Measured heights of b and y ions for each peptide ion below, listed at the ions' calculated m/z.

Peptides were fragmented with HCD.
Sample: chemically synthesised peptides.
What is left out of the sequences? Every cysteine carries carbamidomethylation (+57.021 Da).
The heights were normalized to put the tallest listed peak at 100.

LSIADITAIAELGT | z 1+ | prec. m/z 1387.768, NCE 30
314.207 25 b3
385.245 25 b4
500.271 90 b5
613.356 78 b6
714.403 34 b7
785.440 100 b8
898.524 56 b9
1098.604 29 b11

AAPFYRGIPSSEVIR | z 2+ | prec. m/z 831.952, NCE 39
143.081 9 b2
175.119 95 y1
240.134 15 b3
288.203 8 y2
387.203 4 b4
387.271 26 y3
516.314 2 y4
550.266 4 b5
557.322 3 y10^2
603.346 5 y5
638.854 6 y11^2
690.378 9 y6
706.367 15 b6
760.915 19 y13^2
763.389 9 b7
787.431 100 y7
796.433 6 y14^2
876.473 17 b8
900.515 12 y8
957.536 59 y9
1060.557 3 b10
1147.589 5 b11
1276.632 45 b12
1375.700 10 b13
1488.785 5 b14

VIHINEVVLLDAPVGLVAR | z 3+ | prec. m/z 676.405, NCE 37
175.119 13 y1
213.160 4 b2
246.156 4 y2
345.224 5 y3
350.219 30 b3
353.698 2 b6^2
356.229 14 y7^2
403.232 9 b7^2
452.766 5 b8^2
458.309 4 y4
463.303 13 b4
515.330 37 y5
577.346 8 b5
614.398 20 y6
706.388 43 b6
711.451 100 y7
782.488 46 y8
805.457 61 b7
897.515 49 y9
904.525 68 b8
1010.599 17 y10
1017.609 13 b9
1123.683 7 y11
1245.720 1 b11

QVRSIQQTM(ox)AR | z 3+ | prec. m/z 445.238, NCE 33
175.119 100 y1
228.134 6 b2
246.156 39 y2
247.623 6 y4^2
292.679 5 b5^2
356.709 7 b6^2
384.235 12 b3
393.191 45 y3
471.267 64 b4
494.239 86 y4
553.790 19 y9^2
584.352 91 b5
603.325 13 y10^2
622.298 81 y5
712.410 34 b6
750.356 18 y6